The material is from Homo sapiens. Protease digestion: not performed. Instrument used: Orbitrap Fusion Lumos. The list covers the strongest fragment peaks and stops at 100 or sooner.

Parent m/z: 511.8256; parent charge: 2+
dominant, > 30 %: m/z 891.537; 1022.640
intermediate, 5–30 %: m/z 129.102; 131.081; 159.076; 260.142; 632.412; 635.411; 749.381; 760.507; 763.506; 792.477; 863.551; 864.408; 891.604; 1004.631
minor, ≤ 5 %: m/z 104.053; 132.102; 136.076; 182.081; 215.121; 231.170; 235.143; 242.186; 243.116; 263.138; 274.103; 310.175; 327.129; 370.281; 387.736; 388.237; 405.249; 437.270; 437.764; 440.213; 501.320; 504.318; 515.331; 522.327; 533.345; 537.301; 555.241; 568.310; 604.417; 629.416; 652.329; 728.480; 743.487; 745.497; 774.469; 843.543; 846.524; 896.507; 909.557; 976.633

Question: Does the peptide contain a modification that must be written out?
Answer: No, there is none to report.

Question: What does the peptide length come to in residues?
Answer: The peptide has 8 residues.

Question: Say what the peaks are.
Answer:
  104.053 immonium M
  132.102 y1
  136.076 immonium Y
  231.170 y2
  243.116 b2-NH3
  260.142 b2
  370.281 int KKL
  387.736 b6-H2O^2
  388.237 b3
  405.249 int LKY
  437.270 b7-H2O^2
  437.764 b7-NH3^2
  501.320 b4
  504.318 y4-H2O
  522.327 y4
  533.345 int KLKY
  629.416 b5
  635.411 y5
  763.506 y6
  774.469 b6-H2O
  792.477 b6
  891.604 y7
  1022.640 precursor

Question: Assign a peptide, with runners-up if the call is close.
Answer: {"MKKLKYVL": 0.99}
Another precursor seems to contribute: SADPDNLKY, charge 2, m/z 511.74; its peaks: b2 159.076, y1 182.081, b3 274.103, y2 310.175, y4 537.301, y5 652.329, y6 749.381, y7 864.408